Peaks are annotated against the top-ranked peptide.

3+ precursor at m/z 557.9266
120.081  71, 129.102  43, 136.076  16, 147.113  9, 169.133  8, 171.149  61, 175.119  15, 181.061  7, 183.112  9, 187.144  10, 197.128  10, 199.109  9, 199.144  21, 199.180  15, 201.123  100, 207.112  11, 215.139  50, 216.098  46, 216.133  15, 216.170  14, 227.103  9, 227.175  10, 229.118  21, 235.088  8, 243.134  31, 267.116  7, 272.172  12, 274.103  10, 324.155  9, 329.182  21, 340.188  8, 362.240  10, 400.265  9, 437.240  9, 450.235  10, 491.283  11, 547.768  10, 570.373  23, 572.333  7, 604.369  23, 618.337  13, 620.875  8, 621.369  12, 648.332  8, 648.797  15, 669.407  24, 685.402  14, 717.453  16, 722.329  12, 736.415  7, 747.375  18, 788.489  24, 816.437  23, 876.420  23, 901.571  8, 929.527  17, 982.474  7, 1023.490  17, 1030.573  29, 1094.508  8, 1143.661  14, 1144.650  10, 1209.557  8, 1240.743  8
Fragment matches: 175.119 -> y1; 618.337 -> y4; 747.375 -> y5; 876.420 -> y6; 1023.490 -> y7; 547.768 -> y8++; 1209.557 -> y9; 648.797 -> y10++; 722.329 -> y11++; 229.118 -> b2; 201.123 -> a2; 274.103 -> int. SDA; 120.081 -> immonium F
Call: DLFSDAFEEWKER (prob. 99%)
Mods: none
Precursor error: +0.2 ppm
Explained intensity: 29%
Cleavages seen: 9 of 12
Protein match: Vesicle-fusing ATPase (QR46_3693, A0A132NRH6)
Taxon: Giardia duodenalis
Observed mass: 1670.758 Da
Probably mixed in: LETGKYPTPPELLAIIESKK, 4+, precursor 557.57. Ions: 147.113 -> y1; 243.134 -> b2; 362.240 -> y3; 491.283 -> y4; 604.369 -> y5; 717.453 -> y6; 788.489 -> y7; 901.571 -> y8

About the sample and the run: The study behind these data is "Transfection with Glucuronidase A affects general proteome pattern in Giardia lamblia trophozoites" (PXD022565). Derived from Giardia duodenalis assemblage B. Trophozoite pellets lysed in 8 M urea, reduced, alkylated, acetone precipitated, trypsin digested; 500 ng injected in triplicate on EASY-nLC 1000 C18 60 min gradient, Q Exactive HF, top-15 data-dependent acquisition. Recorded for this sample: strain: WBC6; material: trophozoites; genotype: wild type (untransfected); medium: modified TYI-S-33. Proteolytic enzyme: trypsin. Data were collected with HCD fragmentation on Q Exactive HF.